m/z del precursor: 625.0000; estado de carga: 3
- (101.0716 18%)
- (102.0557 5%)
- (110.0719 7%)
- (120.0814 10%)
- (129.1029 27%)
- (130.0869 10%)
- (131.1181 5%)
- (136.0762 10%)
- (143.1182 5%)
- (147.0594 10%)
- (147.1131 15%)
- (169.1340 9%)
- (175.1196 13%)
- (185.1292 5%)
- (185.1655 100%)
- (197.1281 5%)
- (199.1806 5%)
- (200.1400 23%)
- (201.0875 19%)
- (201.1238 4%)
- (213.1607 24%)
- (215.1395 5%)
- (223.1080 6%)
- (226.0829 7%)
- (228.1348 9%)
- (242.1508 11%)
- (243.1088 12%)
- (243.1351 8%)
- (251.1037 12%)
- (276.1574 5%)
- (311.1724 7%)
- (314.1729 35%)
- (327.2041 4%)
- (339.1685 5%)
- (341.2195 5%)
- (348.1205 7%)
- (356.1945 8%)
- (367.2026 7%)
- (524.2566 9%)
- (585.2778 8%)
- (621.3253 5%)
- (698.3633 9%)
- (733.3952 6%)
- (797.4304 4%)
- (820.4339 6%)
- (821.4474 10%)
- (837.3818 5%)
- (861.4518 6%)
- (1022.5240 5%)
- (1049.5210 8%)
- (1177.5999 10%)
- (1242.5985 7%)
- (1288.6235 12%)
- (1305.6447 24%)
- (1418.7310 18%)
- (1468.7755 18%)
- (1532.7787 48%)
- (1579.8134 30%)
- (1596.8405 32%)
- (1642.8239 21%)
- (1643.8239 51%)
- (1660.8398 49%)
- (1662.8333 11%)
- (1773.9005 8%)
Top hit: VIQNIQQIVREEM[+15.9949]EK
Conf.: 0.99
Elemental formula: C79H137N23O27S
Theoretical neutral mass: 1871.9775 Da
Mass error: +0.4 ppm
Backbone bonds with an ion: 10 of 14
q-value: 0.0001
Source protein: Proline--tRNA ligase (proS, O31755)
Protein's organism: Bacillus subtilis
Measured neutral mass: 1871.978 Da
Stretches of unproven order: I8-V9, R10-M13
Fragment annotation:
| m/z | ion |
|---|---|
| 147.1131 | y1 |
| 276.1574 | y2 |
| 837.3818 | y6 |
| 1049.5210 | y8 |
| 1177.5999 | y9 |
| 1305.6447 | y10 |
| 1418.7310 | y11 |
| 1532.7787 | y12 |
| 1660.8398 | y13 |
| 1773.9005 | y14 |
| 213.1607 | b2 |
| 341.2195 | b3 |
| 129.1029 | y1-H2O |
| 130.0869 | y1-NH3 |
| 1288.6235 | y10-NH3 |
| 1468.7755 | y12-CH4SO |
| 1596.8405 | y13-CH4SO |
| 1642.8239 | y13-H2O |
| 1643.8239 | y13-NH3 |
| 1579.8134 | b13-H2O |
| 185.1655 | a2 |
| 200.1400 | NI-CO internal |
| 228.1348 | NI internal |
| 242.1508 | IQ internal |
| 243.1088 | QN internal |
| 356.1945 | IQN internal |
| 101.0716 | imm. Q |
| 102.0557 | imm. E |

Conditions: The analysed material came from Bacillus subtilis subsp. subtilis str. 168. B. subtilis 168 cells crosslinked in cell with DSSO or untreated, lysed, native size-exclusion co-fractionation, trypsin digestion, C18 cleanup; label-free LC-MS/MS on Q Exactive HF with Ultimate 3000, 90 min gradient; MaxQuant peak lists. Peptides were generated by digestion with trypsin.